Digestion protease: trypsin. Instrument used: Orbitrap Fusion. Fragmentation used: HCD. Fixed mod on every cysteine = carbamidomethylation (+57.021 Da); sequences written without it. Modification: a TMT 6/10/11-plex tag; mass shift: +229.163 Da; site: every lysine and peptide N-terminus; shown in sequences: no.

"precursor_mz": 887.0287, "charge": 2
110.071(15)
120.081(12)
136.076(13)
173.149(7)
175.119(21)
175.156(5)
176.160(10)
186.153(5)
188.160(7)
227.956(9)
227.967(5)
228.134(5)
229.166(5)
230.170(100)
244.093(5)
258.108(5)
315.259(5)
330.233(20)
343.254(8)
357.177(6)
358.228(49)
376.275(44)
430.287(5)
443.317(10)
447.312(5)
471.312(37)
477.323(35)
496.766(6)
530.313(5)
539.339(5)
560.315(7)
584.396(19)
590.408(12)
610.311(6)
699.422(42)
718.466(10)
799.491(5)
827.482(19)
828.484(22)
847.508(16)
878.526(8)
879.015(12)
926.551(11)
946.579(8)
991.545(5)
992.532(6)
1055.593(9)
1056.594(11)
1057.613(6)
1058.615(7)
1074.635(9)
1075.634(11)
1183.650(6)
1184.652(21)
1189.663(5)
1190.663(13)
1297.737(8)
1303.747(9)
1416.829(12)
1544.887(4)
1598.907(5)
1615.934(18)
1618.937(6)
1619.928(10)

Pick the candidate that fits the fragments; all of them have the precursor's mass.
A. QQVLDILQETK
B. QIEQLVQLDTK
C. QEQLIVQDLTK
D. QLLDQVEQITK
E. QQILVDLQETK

D, namely QLLDQVEQITK.

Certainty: high
Ion assignments: 376.275: y1, 477.323: y2, 590.408: y3, 718.466: y4, 847.508: y5, 946.579: y6, 1074.635: y7, 1189.663: y8, 358.228: b1, 471.312: b2, 584.396: b3, 699.422: b4, 827.482: b5, 926.551: b6, 1055.593: b7, 1183.650: b8, 1057.613: y7-NH3, 330.233: a1, 443.317: a2, 799.491: a5, 228.134: int(QV), 244.093: int(DQ), 258.108: int(EQ), 357.177: int(LDQ), 230.170: whole tag, 1056.594: b7 isotope, 1058.615: y7-NH3 isotope, 1075.634: y7 isotope